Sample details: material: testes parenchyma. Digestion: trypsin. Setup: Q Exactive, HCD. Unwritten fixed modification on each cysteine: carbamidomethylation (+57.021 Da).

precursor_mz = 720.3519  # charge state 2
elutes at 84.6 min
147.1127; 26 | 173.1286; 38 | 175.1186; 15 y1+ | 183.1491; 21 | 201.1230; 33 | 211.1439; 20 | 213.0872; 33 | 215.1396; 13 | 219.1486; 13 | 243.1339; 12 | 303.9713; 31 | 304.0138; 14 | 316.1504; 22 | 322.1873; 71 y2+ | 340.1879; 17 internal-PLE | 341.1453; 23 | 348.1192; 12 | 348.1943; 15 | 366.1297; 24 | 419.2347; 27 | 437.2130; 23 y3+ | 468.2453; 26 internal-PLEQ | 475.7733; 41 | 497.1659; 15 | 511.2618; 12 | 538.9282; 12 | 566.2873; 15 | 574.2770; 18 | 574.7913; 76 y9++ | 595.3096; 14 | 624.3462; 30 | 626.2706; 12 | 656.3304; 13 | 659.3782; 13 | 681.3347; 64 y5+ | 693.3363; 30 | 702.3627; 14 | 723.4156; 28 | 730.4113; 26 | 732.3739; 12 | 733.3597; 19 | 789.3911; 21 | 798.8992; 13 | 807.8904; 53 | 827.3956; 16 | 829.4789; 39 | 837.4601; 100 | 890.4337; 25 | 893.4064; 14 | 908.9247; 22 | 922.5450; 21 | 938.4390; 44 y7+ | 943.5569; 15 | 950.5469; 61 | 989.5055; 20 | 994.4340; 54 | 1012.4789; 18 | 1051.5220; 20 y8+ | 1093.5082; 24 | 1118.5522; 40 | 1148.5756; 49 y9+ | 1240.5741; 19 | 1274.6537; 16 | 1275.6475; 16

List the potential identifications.
AGYPLEQPFDFR (99%)

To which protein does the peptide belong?
sphinganine-1-phosphate aldolase (SGPL1, A0A3Q1LM94), residues 359 to 370.

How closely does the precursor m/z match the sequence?
+0.8 ppm, based on a calculated m/z of 720.3513.

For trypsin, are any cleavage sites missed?
No, none.